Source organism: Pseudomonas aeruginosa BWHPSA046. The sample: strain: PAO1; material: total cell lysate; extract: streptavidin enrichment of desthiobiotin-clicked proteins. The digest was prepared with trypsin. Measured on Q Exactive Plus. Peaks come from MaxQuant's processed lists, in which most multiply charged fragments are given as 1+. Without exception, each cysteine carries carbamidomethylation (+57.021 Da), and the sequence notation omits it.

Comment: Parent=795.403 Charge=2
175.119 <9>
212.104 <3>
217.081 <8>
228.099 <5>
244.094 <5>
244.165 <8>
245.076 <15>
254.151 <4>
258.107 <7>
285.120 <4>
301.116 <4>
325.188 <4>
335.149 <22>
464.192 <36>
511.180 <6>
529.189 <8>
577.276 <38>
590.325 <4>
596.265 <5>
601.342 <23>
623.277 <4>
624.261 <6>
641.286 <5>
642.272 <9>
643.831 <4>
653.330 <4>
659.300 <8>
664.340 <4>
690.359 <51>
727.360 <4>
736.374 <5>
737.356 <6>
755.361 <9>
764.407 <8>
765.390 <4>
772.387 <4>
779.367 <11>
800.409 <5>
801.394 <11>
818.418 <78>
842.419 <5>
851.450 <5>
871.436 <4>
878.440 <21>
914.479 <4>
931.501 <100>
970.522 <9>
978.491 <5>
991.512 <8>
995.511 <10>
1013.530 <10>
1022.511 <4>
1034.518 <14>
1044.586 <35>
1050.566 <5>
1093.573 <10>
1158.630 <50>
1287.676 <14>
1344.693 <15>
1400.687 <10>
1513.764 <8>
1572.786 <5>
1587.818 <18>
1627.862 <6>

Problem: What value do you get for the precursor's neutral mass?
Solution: Evaluating 2 × (m/z − 1.00728) gives 1588.791 Da.

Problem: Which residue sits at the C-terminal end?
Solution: Arginine, R.

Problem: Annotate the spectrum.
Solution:
175.12,y1
228.10,b3-18
244.09,EN internal
285.12,b4-18
301.12,GEN internal
335.15,y2
464.19,y3
529.19,b6-17
577.28,y4
641.29,b7-18
642.27,b7-17
659.30,b7
664.34,y11-17^2
690.36,y5
755.36,b8-17
772.39,b8
800.41,y6-18
801.39,y6-17
818.42,y6
914.48,y7-17
931.50,y7
995.51,b10-18
1013.53,b10
1044.59,y8
1158.63,y9
1287.68,y10
1344.69,y11

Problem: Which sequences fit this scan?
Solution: GSTGENLLQLLECR, probability 0.99

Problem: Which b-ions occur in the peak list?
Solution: b7, b8 and b10.

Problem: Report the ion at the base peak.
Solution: m/z 931.501 is identified as y7, representing the last 7 residues (LQLLECR), charge 1+.

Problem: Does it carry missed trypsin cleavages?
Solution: There are none.

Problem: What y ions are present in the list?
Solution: y1, y2, y3, y4, y5, y6, y7, y8, y9, y10 and y11.